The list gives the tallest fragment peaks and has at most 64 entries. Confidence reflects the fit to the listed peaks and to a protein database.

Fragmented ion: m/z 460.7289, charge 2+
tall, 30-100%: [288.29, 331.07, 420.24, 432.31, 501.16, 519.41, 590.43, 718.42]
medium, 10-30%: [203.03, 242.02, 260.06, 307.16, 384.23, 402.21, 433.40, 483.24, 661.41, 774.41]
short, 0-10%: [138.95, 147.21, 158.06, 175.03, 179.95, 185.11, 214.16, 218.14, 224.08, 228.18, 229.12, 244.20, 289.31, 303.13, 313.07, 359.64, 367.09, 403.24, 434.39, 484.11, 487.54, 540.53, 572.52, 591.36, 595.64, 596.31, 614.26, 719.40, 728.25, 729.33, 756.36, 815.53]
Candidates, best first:
* DSGAAVIC(+57.02)K (prob. 99%)
Elemental formula: C37H65N11O14S
Monoisotopic mass: 919.4433 Da
Error: -0.1 ppm
Matched intensity: 77%
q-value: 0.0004
Source protein: DNA-directed RNA polymerase subunit beta (rpoB, P37870)
Position in protein: 669-677
Measured neutral mass: 919.443 Da
Order not shown by the fragments: D1-S2
Explained peaks: y1 (147.21) | a2 (175.03) | b2-H2O (185.11) | b2 (203.03) | b3-H2O (242.02) | b3 (260.06) | a4 (303.13) | y2 (307.16) | b4-H2O (313.07) | b4 (331.07) | y7++ (359.64) | b5-H2O (384.23) | b5 (402.21) | y3 (420.24) | b6-H2O (483.24) | b6-H2O iso1 (484.11) | b6 (501.16) | y4 (519.41) | y5 (590.43) | y5 iso1 (591.36) | b7-H2O (596.31) | b7 (614.26) | y6 (661.41) | y7 (718.42) | y7 iso1 (719.40) | b8-H2O (756.36) | b8 (774.41)

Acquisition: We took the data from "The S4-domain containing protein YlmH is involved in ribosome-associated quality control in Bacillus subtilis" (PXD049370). Species of origin: Bacillus subtilis subsp. subtilis str. 168. Experimental condition: strain: 168; material: cells; medium: LB; extract: anti-FLAG affinity pull-down, in-gel tryptic digest. The digesting enzyme was trypsin. Note that the instrument was Q Exactive Plus. Fragment m/z values are accurate only to about 0.5.